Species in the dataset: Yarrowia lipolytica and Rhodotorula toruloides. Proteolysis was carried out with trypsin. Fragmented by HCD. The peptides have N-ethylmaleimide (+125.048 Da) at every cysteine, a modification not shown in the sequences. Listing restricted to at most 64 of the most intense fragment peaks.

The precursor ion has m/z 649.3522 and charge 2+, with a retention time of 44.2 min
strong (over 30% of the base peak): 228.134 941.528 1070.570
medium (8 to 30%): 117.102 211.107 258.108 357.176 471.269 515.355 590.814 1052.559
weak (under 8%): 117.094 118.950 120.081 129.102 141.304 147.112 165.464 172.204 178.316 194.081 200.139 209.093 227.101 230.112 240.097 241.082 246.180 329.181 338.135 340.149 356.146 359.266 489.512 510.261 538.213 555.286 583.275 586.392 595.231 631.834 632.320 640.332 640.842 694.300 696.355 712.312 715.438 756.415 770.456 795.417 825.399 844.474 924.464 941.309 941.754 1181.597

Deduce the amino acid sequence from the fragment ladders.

The precursor at m/z 649.3522 with charge 2+ has a neutral mass of 1296.690 Da.

y ions read from the C-terminal end; the starting point is water plus a proton (19.018):
y1 147.112: +128.094 = K
y2 246.180: +99.068 = V
y3 359.266: +113.086 = L/I
y 515.355: +156.089 = possibly R, or G + V
y 586.392: +71.037 = A
y 715.438: +129.046 = E
y 844.474: +129.036 = E
y 941.528: +97.054 = P
y 1070.570: +129.042 = E
Taking the last y ion from MH+ leaves 227.13 = possibly A + R, or L/I + N, or Q + V

In the b series, reading runs from the N-terminus and begins at a proton (1.007):
b2 228.134: +227.127 = possibly A + R, or L/I + N, or Q + V
b3 357.176: +129.042 = E
b5 583.275: +226.099 = possibly E + P
b6 712.312: +129.037 = E

Result: <227.127>EPEEA<156.089>LVK, incomplete where a mass is shown. L is written for L/I.

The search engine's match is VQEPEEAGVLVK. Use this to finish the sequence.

Gap 227.127 -> VQ (227.127)
Gap 156.089 -> GV (156.090)
Its calculated mass is 1296.693 Da, and the precursor gives 1296.690.

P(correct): 0.99
Fragment matches: 129.10 y1-H2O, 147.11 y1, 200.14 a2, 209.09 int. EP-H2O, 211.11 b2-NH3, 227.10 int. EP, 228.13 b2, 230.11 int. QE-CO, 240.10 int. QE-H2O, 246.18 y2, 258.11 int. QE, 329.18 a3, 338.14 int. EPE-H2O, 340.15 b3-NH3, 356.15 int. EPE, 357.18 b3, 359.27 y3, 471.27 y9²⁺, 515.36 y5, 583.28 b5, 586.39 y6, 590.81 y11-H2O²⁺, 640.84 p-NH3²⁺, 694.30 b6-H2O, 712.31 b6, 715.44 y7, 844.47 y8, 941.53 y9, 1052.56 y10-H2O, 1070.57 y10, 1181.60 y11-NH3